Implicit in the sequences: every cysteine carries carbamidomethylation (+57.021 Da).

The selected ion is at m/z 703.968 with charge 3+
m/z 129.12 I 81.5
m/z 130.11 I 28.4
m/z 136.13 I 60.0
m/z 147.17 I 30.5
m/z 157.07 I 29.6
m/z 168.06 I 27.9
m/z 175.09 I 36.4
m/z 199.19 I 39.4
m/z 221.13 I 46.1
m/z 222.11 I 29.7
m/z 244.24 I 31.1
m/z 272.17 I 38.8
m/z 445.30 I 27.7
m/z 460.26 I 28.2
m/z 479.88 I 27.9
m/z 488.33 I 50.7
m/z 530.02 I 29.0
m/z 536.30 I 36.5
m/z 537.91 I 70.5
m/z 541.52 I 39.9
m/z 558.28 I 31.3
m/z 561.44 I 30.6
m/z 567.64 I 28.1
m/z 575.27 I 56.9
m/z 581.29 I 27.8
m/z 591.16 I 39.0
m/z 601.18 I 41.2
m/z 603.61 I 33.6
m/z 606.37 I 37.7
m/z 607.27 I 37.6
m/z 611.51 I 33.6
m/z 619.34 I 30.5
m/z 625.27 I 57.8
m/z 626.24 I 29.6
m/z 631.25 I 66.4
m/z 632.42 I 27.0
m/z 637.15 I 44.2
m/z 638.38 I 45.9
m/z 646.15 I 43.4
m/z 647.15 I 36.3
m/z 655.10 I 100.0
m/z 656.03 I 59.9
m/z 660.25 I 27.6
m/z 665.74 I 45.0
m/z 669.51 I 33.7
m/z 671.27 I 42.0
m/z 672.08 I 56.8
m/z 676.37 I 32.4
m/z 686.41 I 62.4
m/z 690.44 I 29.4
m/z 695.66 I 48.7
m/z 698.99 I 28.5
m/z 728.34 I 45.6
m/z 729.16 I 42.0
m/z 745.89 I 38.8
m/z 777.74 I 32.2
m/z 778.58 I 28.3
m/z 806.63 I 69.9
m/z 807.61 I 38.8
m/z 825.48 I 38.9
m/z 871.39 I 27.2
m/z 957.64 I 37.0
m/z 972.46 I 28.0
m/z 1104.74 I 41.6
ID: VGDEGVS[+79.9663]GEEVFAEHGGQAR (very strong)
Mods: phosphorylation on S7
Formula: C84H129N26O36P
Calculated mass: 2108.8800 Da
Bonds covered: 10 of 19
Organism: Homo sapiens
Neutral mass: 2108.882 Da
Residues whose order the peaks leave open: V1-G2, E4-G8, A13-E14, G16-A19
Interpreted peaks: 129.12: a2, 157.07: b2, 175.09: y1, 244.24: a3, 272.17: b3, 488.33: y5, 536.30: y10++, 601.18: y11++, 625.27: y6, 665.74: y12++, 671.27: prec-H3PO4+++, 825.48: y8, 871.39: y17-H3PO4++, 972.46: y9

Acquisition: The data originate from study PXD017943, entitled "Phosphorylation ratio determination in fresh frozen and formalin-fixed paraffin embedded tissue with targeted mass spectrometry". Sample: Homo sapiens. Conditions of this sample: material: fresh frozen brain tissue; clinical group: normal brain. The experiment used Orbitrap Fusion Lumos as its mass spectrometer. Fragment masses are of low resolution, good to about 0.5 m/z.